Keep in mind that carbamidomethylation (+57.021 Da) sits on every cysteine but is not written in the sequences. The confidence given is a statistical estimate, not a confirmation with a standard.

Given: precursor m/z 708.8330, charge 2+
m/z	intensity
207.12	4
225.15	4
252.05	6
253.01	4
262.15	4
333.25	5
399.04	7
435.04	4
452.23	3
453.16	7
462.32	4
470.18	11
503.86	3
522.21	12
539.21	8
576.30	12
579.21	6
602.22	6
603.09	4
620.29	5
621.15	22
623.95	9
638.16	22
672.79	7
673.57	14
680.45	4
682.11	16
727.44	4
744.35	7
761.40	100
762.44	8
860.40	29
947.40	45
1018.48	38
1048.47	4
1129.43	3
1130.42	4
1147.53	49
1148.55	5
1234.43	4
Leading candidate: (ac)-QVEASVANNEADK
Probability correct: 0.35
Neutral mass: 1415.651 Da
Peaks accounted for:
  252.05 b2-H2O
  262.15 y2
  333.25 y3
  399.04 b3
  452.23 b4-H2O
  453.16 b4-NH3
  462.32 y4
  470.18 b4
  539.21 b5-H2O
  576.30 y5
  623.95 y12(2+)
  727.44 b7
  744.35 y7-NH3
  761.40 y7
  762.44 y7+i
  860.40 y8
  947.40 y9
  1018.48 y10
  1129.43 y11-H2O
  1130.42 y11-NH3
  1147.53 y11
  1148.55 y11+i

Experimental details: The sample originates from Bacillus subtilis subsp. subtilis str. 168. Recorded for this sample: strain: 168; material: cells; medium: LB; extract: anti-FLAG affinity pull-down, in-gel tryptic digest. For digestion, trypsin was used. Spectra from Q Exactive Plus. Low-resolution MS/MS; allow 0.5 m/z on fragment masses.